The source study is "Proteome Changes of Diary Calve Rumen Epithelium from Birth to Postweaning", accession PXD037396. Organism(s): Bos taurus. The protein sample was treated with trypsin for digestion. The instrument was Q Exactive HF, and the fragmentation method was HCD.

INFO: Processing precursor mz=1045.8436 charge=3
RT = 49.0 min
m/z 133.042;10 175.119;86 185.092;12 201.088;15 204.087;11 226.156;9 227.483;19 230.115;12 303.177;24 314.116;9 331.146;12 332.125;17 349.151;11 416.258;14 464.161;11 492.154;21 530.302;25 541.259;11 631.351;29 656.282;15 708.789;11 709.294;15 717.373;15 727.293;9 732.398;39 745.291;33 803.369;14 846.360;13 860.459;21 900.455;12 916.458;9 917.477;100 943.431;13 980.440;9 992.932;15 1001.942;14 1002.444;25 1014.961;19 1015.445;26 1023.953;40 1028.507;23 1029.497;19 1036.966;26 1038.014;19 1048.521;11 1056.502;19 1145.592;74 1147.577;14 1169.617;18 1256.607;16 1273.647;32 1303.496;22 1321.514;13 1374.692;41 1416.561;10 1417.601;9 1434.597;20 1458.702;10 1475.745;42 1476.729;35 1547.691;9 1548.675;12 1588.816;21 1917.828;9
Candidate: EAMC[Carbamidomethyl]PGVTGEDSSLLLTTQVEGQTTNLQR (strong, 90%)
Theoretical neutral mass: 3134.4860 Da
Precursor mass error: +7.3 ppm
Matched intensity: 64%
Bond coverage: 20 of 28
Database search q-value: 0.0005
Protein match: Junction plakoglobin (JUP, Q8SPJ1)
Organism: Bos taurus
Observed mass: 3134.509 Da
Peak identities:
ion	m/z
Imm-C(cam)	133.042
y1	175.119
b2	201.088
int TQ	230.115
y2	303.177
b3-H2O	314.116
b3	332.125
y3	416.258
a4	464.161
b4	492.154
y4	530.302
int PGVTGE	541.259
y5	631.351
b7-H2O	727.293
y6	732.398
b7	745.291
b8	846.360
y7	860.459
y8-NH3	900.455
y8	917.477
y9-H2O	1028.507
y9-NH3	1029.497
y10	1145.592
y11-NH3	1256.607
y11	1273.647
b13-H2O	1303.496
b13	1321.514
y12	1374.692
b14-H2O	1416.561
b14	1434.597
y13-NH3	1458.702
y13	1475.745
b15	1547.691
y14	1588.816